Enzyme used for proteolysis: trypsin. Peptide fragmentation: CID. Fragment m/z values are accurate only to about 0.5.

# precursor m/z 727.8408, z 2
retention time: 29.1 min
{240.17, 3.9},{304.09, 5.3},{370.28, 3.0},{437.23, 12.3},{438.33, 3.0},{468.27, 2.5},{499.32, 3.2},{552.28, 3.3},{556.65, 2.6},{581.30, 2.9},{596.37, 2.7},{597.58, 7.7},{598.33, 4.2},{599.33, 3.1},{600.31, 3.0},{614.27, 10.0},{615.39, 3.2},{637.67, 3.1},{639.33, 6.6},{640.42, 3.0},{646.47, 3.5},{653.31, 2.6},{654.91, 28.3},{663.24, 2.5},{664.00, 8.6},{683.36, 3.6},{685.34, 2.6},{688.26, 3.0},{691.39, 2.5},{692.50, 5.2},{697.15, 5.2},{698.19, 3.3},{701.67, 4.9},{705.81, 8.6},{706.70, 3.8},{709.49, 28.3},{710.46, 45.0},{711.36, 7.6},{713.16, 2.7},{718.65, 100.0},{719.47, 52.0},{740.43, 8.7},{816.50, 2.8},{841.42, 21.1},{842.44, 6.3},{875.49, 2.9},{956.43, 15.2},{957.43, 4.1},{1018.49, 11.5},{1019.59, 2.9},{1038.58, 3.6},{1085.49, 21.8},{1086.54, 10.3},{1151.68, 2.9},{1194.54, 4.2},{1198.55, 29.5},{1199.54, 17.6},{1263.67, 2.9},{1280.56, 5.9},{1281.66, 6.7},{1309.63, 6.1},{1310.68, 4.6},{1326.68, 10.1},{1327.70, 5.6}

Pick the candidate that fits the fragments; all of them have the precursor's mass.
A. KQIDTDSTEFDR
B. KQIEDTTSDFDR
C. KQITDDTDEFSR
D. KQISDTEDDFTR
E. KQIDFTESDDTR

B, i.e. KQIEDTTSDFDR. In terms of matched b and y ions, the counts are 11 for A, 17 for B, 11 for C, 10 for D and 8 for E.

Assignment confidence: 99%
Peak annotations: 240.17 b2-NH3; 370.28 b3; 437.23 y3; 438.33 y3 M+1; 499.32 b4; 552.28 y4; 596.37 b5-H2O; 614.27 b5; 615.39 b5 M+1; 639.33 y5; 640.42 y5 M+1; 654.91 y11-H2O^2+; 664.00 y11^2+; 718.65 precursor-H2O^2+; 740.43 y6; 816.50 b7; 841.42 y7; 842.44 y7 M+1; 875.49 a8; 956.43 y8; 957.43 y8 M+1; 1018.49 b9; 1019.59 b9 M+1; 1085.49 y9; 1086.54 y9 M+1; 1198.55 y10; 1199.54 y10 M+1; 1280.56 b11; 1309.63 y11-NH3; 1310.68 y11-NH3 M+1; 1326.68 y11; 1327.70 y11 M+1